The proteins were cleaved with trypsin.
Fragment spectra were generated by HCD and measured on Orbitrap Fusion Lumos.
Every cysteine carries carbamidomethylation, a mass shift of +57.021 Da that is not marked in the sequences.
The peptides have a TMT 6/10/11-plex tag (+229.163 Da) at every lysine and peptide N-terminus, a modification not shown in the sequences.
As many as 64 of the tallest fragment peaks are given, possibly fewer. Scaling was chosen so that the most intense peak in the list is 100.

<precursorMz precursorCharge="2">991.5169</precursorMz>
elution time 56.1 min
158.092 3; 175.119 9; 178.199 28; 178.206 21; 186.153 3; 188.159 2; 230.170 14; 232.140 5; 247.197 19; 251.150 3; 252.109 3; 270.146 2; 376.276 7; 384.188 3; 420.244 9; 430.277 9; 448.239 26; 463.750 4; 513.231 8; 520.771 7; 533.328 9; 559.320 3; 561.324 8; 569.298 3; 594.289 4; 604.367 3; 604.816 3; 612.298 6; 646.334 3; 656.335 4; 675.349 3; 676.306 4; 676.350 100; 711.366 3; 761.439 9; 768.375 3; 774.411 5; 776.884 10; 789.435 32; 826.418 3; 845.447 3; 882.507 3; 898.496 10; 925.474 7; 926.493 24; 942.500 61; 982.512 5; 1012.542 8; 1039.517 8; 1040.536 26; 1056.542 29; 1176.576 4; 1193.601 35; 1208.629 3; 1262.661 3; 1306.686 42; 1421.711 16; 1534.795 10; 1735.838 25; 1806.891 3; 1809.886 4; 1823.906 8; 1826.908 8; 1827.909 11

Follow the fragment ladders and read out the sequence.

Precursor record: m/z 991.5169 | charge 2+ | neutral mass 1981.019 Da.

y ions, from the C-terminus, starting at water plus a proton (19.018):
y1 175.119: +156.101 = R
y2 232.140: +57.021 = G
y4 430.277: +198.137 = perhaps V + V
y5 559.320: +129.043 = E
y7 774.411: +215.091 = possibly N + T, or Q + S
y8 845.447: +71.036 = A
y9 942.500: +97.053 = P
y10 1056.542: +114.042 = N
y11 1193.601: +137.059 = H
y12 1306.686: +113.085 = L/I
y13 1421.711: +115.025 = D
y14 1534.795: +113.084 = L/I
From the final y ion to the whole peptide (MH+): 447.23 = possibly A + M(+15.99), or M + S, after taking off the terminal +229.16

b ions in order from the N-terminus, measured from a proton (1.007):
b ion 448.239: +447.232 = possibly A + M(+15.99), or M + S, after taking off the terminal +229.16
b ion 561.324: +113.085 = L/I
b ion 676.350: +115.026 = D
b ion 789.435: +113.085 = L/I
b ion 926.493: +137.058 = H
b ion 1040.536: +114.043 = N
b ion 1208.629: +168.093 = possibly A + P

Combined: {447.232}LDLHNPA{215.091}E{198.137}GR. These steps give only the mass of each gap. L stands for leucine or isoleucine, which have the same mass.

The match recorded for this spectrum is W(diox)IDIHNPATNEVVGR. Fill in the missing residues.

The gap of 447.232 is (tmt)-W(diox), calculated 447.232.
The gap of 215.091 is TN, calculated 215.091.
The gap of 198.137 is VV, calculated 198.137.
Peptide mass: 1981.022 Da (calculated).

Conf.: 0.90
Interpreted peaks: y1-NH3 158.092 | y1 175.119 | cleaved tag 230.170 | y2 232.140 | internal IH 251.150 | internal HN 252.109 | internal PAT 270.146 | internal NPAT 384.188 | a1 420.244 | y4 430.277 | b1 448.239 | internal PATNE 513.231 | a2 533.328 | y5 559.320 | b2 561.324 | b7 2+ 569.298 | b8 2+ 604.816 | internal PATNEV 612.298 | b9-H2O 2+ 646.334 | y6-NH3 656.335 | b3 676.350 | y13 2+ 711.366 | a4 761.439 | b11-NH3 2+ 768.375 | y7 774.411 | b11 2+ 776.884 | b4 789.435 | b12 2+ 826.418 | y8 845.447 | a5 898.496 | y9-NH3 925.474 | b5 926.493 | y9 942.500 | prec-H2O 2+ 982.512 | a6 1012.542 | y10-NH3 1039.517 | b6 1040.536 | y10 1056.542 | y11-NH3 1176.576 | y11 1193.601 | b8 1208.629 | y12 1306.686 | y13 1421.711 | y14 1534.795